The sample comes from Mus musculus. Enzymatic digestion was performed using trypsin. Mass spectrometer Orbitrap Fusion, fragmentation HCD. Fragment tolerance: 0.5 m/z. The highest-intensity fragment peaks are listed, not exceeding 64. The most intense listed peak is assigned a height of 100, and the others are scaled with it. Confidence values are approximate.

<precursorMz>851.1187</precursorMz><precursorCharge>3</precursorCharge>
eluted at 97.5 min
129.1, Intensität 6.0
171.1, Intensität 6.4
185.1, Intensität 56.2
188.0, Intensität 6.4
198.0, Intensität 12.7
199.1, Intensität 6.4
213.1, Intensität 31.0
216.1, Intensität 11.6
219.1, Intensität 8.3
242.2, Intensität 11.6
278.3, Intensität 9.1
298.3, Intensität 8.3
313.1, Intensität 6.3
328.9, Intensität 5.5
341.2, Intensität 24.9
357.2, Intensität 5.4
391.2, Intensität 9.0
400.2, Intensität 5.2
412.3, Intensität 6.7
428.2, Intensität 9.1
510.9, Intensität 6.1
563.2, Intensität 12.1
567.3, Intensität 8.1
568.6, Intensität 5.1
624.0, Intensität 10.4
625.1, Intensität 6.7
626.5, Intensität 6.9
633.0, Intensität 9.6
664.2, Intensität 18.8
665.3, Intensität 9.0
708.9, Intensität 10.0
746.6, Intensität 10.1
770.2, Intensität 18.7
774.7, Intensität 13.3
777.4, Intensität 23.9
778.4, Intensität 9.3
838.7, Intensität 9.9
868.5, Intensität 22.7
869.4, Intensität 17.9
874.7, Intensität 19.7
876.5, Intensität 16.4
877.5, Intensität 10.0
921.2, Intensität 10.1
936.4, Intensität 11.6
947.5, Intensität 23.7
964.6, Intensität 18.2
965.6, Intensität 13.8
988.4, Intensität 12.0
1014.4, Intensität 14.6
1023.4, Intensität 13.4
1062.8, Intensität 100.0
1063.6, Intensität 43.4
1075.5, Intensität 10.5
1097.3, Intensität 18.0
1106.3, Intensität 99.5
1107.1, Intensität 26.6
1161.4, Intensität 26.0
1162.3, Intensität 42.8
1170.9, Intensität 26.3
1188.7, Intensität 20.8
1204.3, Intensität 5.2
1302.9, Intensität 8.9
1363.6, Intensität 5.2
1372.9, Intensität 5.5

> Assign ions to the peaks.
[(391.2, "y3 +LMK"), (563.2, "y5 +GD"), (664.2, "y6 +T"), (777.4, "y7 +L"), (876.5, "y8 +V"), (947.5, "y9 +A"), (1075.5, "y10 +Q"), (1188.7, "y11 +L"), (1372.9, "y13 +AI"), (921.2, "y17++"), (964.6, "y18++ +S"), (1062.8, "y20++ +PV"), (708.9, "y20+++"), (1106.3, "y21++ +S"), (213.1, "b2 +VL"), (341.2, "b3 +Q"), (171.1, "b3++"), (428.2, "b4 +S"), (1363.6, "b13"), (838.7, "b16++ +LQA"), (1023.4, "b20++"), (129.1, "y1-H2O"), (868.5, "y16-H2O++"), (185.1, "a2"), (313.1, "a3"), (400.2, "a4"), (665.3, "y6 isotope"), (778.4, "y7 isotope")]

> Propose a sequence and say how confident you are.
  VLQSPVSSEDHAILQAVLTGDLMK	0.99

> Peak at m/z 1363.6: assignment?
What appears at m/z 1363.6 is b13, namely the first 13 residues (VLQSPVSSEDHAI), charge 1+.